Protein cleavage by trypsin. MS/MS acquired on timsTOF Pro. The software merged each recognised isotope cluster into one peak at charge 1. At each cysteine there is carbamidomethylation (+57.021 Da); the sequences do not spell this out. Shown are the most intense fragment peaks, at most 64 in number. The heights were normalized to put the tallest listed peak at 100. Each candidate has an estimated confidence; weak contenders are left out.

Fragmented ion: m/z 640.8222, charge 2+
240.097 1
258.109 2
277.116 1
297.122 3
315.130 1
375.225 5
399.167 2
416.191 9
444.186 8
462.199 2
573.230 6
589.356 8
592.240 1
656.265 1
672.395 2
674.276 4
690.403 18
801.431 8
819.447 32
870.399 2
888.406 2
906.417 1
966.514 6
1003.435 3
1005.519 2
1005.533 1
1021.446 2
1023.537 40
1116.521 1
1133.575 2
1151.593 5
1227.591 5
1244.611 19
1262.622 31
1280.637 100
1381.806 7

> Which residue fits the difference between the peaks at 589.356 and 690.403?
The interval measures 101.047 and matches threonine (T), residue mass 101.048.

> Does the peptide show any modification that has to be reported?
Yes, it carries hydroxyisobutyrylation on K7.

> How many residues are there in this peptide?
The peptide has 10 residues.

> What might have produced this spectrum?
EQGFETK(hib)DIK, probability 0.90

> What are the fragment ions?
1280.64 prec; 1023.54 y8; 819.45 y6; 690.40 y5; 589.36 y4; 801.43 y6-H2O; 444.19 b4-H2O; 573.23 b5-H2O; 966.51 y7; 375.23 y3; 1151.59 y9; 674.28 b6-H2O; 1003.44 b8-H2O; 297.12 b3-H2O; 258.11 b2; 1021.45 b8; 1005.52 y8-H2O; 888.41 b7-H2O; 672.40 y5-H2O; 1133.58 y9-H2O; 462.20 b4; 1116.52 b9-H2O; 906.42 b7; 240.10 b2-H2O; 315.13 b3; 277.12 FE internal

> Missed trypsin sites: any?
Missed sites: 0.

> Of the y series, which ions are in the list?
y3, y4, y5, y6, y7, y8 and y9.